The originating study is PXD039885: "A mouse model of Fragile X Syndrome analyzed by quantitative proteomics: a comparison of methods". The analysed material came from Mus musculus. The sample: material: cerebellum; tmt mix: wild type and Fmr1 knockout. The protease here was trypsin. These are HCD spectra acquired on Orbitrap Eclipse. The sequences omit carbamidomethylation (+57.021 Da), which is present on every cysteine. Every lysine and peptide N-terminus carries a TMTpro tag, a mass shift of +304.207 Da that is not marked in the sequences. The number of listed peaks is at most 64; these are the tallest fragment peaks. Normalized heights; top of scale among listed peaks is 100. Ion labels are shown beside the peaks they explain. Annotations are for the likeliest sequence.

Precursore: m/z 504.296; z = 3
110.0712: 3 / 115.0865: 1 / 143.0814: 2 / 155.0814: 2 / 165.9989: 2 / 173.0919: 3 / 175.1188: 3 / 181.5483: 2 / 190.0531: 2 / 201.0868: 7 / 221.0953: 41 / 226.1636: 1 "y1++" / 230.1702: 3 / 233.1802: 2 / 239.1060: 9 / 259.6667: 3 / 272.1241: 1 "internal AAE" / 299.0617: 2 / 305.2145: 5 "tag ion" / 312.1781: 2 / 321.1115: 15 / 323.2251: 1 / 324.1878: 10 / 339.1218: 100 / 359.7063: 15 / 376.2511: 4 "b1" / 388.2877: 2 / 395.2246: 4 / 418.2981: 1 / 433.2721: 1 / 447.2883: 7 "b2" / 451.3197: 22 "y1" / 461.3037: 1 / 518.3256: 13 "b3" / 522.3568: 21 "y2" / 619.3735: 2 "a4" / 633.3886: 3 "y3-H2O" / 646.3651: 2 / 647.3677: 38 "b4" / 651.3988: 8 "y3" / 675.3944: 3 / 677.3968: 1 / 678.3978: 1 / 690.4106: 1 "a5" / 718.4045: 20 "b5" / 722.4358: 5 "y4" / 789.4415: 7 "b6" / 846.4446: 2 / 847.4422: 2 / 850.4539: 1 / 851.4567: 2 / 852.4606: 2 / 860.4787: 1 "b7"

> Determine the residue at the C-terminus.
Lysine [K].

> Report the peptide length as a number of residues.
10 amino acid residues.

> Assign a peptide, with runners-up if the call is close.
{"AAAEAAAEAK": "almost certain"}

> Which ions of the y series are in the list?
y1, y2, y3 and y4.

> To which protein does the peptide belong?
Melanoma-associated antigen D1 (Maged2, Q9ER67), residues 485 to 494.